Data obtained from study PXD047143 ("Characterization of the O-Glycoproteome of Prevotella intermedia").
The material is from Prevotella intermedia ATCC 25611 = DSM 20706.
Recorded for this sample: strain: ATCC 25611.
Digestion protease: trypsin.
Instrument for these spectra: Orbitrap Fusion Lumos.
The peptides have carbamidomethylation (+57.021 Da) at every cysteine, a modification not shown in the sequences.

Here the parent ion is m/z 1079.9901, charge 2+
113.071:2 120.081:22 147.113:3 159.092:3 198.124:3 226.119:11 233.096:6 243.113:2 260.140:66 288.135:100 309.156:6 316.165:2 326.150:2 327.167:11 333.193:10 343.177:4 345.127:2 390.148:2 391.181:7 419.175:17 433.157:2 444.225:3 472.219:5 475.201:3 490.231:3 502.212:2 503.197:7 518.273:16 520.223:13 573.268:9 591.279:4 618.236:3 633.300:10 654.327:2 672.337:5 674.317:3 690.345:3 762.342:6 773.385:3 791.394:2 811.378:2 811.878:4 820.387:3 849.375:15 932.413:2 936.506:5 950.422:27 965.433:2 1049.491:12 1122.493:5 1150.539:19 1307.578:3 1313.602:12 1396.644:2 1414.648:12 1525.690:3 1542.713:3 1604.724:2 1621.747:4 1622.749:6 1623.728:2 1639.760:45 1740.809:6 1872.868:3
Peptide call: (+26)-NFMTPQTYTVTSEDGQWK
Probability: 85%
Close rivals: another sequence or form [15%]
Modified residues: an acetaldehyde adduct on the N-terminus | Theoretical neutral mass: 2157.9677 Da | Error: -1.0 ppm | Matched intensity: 88% | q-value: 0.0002 | Neutral mass: 2157.966 Da | Stretches of unproven order: N1-F2, G15-Q16
Labelled peaks: 113.071 a1 | 120.081 immonium F | 147.113 y1 | 159.092 immonium W | 198.124 internal PQ-CO | 226.119 internal PQ | 233.096 internal MT | 260.140 a2 | 288.135 b2 | 309.156 internal TPQ-H2O | 316.165 y2-NH3 | 327.167 internal TPQ | 333.193 y2 | 391.181 a3 | 419.175 b3 | 433.157 internal TSED | 444.225 y3-NH3 | 490.231 internal PQTY | 502.212 b4-H2O | 503.197 b4-NH3 | 518.273 y4 | 520.223 b4 | 591.279 internal PQTYT | 633.300 y5 | 690.345 internal PQTYTV | 762.342 y6 | 811.378 y14-H2O²⁺ | 811.878 y14-NH3²⁺ | 820.387 y14²⁺ | 849.375 y7 | 932.413 y8-H2O | 950.422 y8 | 1049.491 y9 | 1150.539 y10 | 1313.602 y11 | 1396.644 y12-H2O | 1414.648 y12 | 1525.690 y13-NH3 | 1542.713 y13 | 1621.747 y14-H2O | 1622.749 y14-NH3 | 1639.760 y14 | 1740.809 y15